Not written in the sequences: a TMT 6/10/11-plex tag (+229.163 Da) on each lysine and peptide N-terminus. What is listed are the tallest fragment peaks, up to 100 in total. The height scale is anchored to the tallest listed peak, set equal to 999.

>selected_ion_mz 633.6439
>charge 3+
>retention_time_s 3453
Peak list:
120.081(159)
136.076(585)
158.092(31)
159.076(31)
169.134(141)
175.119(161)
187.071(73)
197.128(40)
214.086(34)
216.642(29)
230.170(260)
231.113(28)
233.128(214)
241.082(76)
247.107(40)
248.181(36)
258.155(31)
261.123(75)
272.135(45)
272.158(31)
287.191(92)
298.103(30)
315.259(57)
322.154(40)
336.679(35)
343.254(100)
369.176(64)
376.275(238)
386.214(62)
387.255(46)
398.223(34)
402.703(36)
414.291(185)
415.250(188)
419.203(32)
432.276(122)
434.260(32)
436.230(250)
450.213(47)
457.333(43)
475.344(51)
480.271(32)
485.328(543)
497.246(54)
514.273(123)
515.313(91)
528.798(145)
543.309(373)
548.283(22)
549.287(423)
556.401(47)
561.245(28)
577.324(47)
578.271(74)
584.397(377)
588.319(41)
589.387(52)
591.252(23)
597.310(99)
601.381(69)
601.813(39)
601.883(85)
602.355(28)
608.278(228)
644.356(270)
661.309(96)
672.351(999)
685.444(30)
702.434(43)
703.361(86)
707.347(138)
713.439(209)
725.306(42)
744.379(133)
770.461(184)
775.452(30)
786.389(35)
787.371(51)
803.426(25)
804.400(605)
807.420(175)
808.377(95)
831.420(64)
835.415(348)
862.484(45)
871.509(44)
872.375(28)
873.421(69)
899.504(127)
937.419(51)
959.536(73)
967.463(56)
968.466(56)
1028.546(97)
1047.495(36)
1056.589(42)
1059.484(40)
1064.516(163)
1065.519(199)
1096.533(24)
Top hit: GQQEYPYPVGDFNR (very strong)
Modified residues: only the fixed ones
Formula: C83[13C]4H124N21[15N]O26
Monoisotopic mass: 1897.9162 Da
Precursor mass error: -3.3 ppm
Matched intensity: 54%
Bonds covered: 11 of 13
From protein: GH14572p (Gbp2, Q7K533)
Location: 115-128
Precursor neutral mass: 1897.910 Da
Residues the ladder does not order: G10-D11, F12-N13
Peaks accounted for: 672.351 b(4), 804.400 y(7), 136.076 Y immonium, 543.309 b(3), 835.415 b(5), 644.356 a(4), 230.170 whole tag, 436.230 y(3), 608.278 y(5), 233.128 YP-CO internal, 1065.519 y(9) M+1, 415.250 b(2), 807.420 a(5), 1064.516 y(9), 175.119 y(1), 120.081 F immonium, 169.134 PV-CO internal, 707.347 y(6), 287.191 b(1), 515.313 a(3), 261.123 YP internal, 369.176 PVGD internal, 968.466 y(8) M+1, 967.463 y(8), 787.371 y(7)-NH3, 387.255 a(2), 272.135 y(2)-NH3, 197.128 PV internal, 1047.495 y(9)-NH3, 402.703 y(7)²⁺, 786.389 y(7)-H2O, 398.223 b(2)-NH3, 419.203 y(3)-NH3, 158.092 y(1)-NH3, 591.252 y(5)-NH3
Likely interfering peptide: IAAVEGEEFM[+15.9949]QQM[+15.9949]R (3+, m/z 633.97): 322.154 y(2), 414.291 b(2), 450.213 y(3), 485.328 b(3), 578.271 y(4), 584.397 b(4), 713.439 b(5), 725.306 y(5), 770.461 b(6), 872.375 y(6), 899.504 b(7), 1028.546 b(8)

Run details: This sample is of Drosophila melanogaster origin. The sample: run type: fraction series; strain: w1118; material: thorax (skeletal muscle), male; mixed conditions: age 1 week and 8 weeks; fraction: 9. The peptides result from digestion with trypsin. Measured on Orbitrap Fusion (HCD).